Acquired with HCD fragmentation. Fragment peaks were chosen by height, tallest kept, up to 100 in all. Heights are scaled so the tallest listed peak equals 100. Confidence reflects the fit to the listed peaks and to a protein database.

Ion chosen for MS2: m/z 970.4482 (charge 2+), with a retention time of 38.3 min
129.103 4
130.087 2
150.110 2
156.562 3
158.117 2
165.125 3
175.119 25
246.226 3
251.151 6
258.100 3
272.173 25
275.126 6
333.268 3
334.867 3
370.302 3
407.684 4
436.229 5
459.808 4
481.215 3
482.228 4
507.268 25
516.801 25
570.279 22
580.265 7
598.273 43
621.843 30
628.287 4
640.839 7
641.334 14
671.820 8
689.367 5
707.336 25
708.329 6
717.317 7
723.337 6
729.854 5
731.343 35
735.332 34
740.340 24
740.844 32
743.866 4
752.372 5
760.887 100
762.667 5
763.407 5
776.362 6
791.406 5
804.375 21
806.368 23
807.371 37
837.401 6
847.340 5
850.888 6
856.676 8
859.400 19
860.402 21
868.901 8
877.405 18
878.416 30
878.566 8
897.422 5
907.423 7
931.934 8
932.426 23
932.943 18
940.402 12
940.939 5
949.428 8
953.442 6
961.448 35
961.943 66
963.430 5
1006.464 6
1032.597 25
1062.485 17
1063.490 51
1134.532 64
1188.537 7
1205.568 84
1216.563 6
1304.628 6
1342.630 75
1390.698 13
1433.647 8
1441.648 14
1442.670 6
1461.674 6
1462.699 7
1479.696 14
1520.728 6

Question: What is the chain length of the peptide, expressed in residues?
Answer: The peptide is 20 residues long.

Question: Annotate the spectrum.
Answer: 1205.568 y13; 1342.630 y14; 961.943 precursor-NH3++; 1134.532 y12; 1063.490 y11; 598.273 b6; 807.371 y8; 961.448 precursor-H2O++; 731.343 y15-H2O++; 735.332 b7; 740.844 y15++ 13C; 878.416 y9; 707.336 a7; 507.268 y5; 740.340 y15++; 806.368 b8; 570.279 a6; 860.402 y9-H2O; 804.375 y17++; 859.400 b18++; 877.405 b9; 932.943 b19++; 1062.485 b11; 1479.696 y15; 671.820 y14++; 1433.647 b15; 580.265 b6-H2O; 1188.537 y13-NH3; 717.317 b15++; 850.888 b18-NH3++; 275.126 int HH; 1006.464 y10; 1461.674 y15-H2O; 436.229 y4

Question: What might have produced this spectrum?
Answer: FGQGAHHAAGQAGNEAGRFG (99%)

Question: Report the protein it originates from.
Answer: Suprabasin (SBSN, Q6UWP8), residues 242 to 261.